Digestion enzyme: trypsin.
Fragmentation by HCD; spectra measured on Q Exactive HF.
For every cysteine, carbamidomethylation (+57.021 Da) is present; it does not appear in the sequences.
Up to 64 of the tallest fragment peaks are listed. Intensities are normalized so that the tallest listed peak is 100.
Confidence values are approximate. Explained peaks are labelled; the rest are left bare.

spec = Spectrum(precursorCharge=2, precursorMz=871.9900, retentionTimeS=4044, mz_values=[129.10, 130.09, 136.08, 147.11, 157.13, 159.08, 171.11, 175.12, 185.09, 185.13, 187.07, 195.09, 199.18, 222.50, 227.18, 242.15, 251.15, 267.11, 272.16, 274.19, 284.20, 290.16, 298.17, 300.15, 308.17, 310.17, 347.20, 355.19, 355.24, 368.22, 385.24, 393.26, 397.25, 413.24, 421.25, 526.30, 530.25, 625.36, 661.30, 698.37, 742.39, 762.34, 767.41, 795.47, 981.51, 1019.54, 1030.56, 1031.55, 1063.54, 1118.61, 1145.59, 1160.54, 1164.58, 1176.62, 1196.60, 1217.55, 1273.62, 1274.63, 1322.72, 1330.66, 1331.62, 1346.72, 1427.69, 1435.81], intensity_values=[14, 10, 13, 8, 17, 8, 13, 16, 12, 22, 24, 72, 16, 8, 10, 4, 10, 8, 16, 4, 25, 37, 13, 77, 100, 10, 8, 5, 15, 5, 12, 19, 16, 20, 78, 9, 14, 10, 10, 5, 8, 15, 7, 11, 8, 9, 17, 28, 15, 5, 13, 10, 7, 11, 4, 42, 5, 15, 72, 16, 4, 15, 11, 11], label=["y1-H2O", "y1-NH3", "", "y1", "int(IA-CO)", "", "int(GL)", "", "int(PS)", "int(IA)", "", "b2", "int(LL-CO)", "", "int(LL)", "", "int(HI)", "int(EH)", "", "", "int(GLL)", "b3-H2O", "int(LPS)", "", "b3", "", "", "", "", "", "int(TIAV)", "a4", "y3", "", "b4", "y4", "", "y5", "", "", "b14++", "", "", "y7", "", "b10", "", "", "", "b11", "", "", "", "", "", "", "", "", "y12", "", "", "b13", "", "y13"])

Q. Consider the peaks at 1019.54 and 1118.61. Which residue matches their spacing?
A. Gap 99.07: valine (V), residue mass 99.07.

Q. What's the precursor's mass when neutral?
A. 1741.965 Da [(m/z − 1.00728) × 2].

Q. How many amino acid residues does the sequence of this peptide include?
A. 16 residues long.

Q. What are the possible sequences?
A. HGLLPSETIAVVEHIK
Assignment confidence: very strong, 99%
Other candidates: none

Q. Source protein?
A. Pyridoxal phosphate homeostasis protein (Plpbp, Q9Z2Y8), residues 154 to 169.

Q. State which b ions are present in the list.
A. b2, b3, b4, b10, b11, b13 and b14.

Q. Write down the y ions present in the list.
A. y1, y3, y4, y5, y7, y12 and y13.